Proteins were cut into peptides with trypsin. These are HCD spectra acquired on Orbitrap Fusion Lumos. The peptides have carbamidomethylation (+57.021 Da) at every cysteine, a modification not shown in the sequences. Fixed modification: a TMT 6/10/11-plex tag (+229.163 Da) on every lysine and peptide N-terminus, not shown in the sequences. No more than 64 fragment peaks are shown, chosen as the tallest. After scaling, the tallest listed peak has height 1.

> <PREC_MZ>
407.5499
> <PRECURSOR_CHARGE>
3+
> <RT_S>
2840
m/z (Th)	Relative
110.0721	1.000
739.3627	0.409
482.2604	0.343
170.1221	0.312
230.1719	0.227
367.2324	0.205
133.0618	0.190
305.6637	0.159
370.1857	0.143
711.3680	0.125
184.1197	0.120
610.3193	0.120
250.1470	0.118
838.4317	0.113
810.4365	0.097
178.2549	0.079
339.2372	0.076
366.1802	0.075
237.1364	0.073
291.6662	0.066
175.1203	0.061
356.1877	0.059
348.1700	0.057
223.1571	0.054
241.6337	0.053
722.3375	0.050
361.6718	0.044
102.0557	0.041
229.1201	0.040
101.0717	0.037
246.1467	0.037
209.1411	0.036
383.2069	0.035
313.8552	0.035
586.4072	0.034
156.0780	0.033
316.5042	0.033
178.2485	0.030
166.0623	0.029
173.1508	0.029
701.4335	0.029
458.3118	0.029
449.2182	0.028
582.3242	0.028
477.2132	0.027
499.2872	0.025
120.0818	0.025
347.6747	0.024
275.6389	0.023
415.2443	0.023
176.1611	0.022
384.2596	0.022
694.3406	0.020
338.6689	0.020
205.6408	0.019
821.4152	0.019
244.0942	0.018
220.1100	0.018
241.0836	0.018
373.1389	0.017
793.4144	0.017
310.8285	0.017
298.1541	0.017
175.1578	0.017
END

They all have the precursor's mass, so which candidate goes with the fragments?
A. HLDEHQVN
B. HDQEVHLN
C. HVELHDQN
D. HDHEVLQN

Option B. The b and y ion matches total 3 for A, 12 for B, 3 for C and 7 for D.

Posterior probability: 0.99
Labelled peaks:
110.0721 immonium H
739.3627 b4
482.2604 b2
230.1719 intact tag
367.2324 b1
133.0618 y1
305.6637 b3^2
370.1857 b4^2
711.3680 a4
184.1197 b1^2
610.3193 b3
838.4317 b5
810.4365 a5
339.2372 a1
366.1802 y3-NH3
237.1364 int. VH
241.6337 b2^2
722.3375 b4-NH3
361.6718 b4-NH3^2
102.0557 immonium E
229.1201 y2-NH3
101.0717 immonium Q
246.1467 y2
209.1411 int. VH-CO
383.2069 y3
582.3242 a3
244.0942 int. DQ
373.1389 int. DQE